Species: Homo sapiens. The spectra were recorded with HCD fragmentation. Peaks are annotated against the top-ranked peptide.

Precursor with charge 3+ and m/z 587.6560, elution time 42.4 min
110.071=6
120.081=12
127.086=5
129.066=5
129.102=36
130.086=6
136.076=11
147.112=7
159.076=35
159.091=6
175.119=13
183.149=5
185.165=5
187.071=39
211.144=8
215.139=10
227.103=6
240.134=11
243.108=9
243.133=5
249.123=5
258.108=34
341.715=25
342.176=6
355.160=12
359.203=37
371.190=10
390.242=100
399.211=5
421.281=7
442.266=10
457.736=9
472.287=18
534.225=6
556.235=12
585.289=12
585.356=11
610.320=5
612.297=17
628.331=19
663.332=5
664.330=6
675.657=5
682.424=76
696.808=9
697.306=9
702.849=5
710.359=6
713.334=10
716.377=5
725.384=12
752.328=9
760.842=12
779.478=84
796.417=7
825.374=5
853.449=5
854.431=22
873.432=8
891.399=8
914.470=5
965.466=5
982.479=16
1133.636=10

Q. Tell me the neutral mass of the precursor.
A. 1759.946 Da [(m/z − 1.00728) × 3].

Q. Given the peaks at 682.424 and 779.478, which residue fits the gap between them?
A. The residue mass of proline (P) is 97.053, which matches the gap of 97.054.

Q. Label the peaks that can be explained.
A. 175.119 -> y1 +R; 359.203 -> y3 +PS; 472.287 -> y4 +I; 682.424 -> y6 +PL; 341.715 -> y6++; 779.478 -> y7 +P; 390.242 -> y7++; 1133.636 -> y10 +PEQ; 187.071 -> b2 +DA; 258.108 -> b3 +A; 371.190 -> b4 +L; 628.331 -> b6 +KE; 725.384 -> b7 +P; 854.431 -> b8 +E; 982.479 -> b9 +Q; 342.176 -> y3-NH3; 610.320 -> b6-H2O; 965.466 -> b9-NH3; 159.076 -> a2; 183.149 -> int. PL-CO; 211.144 -> int. PL; 227.103 -> int. EP; 355.160 -> int. PEQ; 421.281 -> int. PPLI; 442.266 -> int. ALKE

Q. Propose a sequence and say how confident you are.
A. {"DAALKEPEQPPLIPSR": 0.99}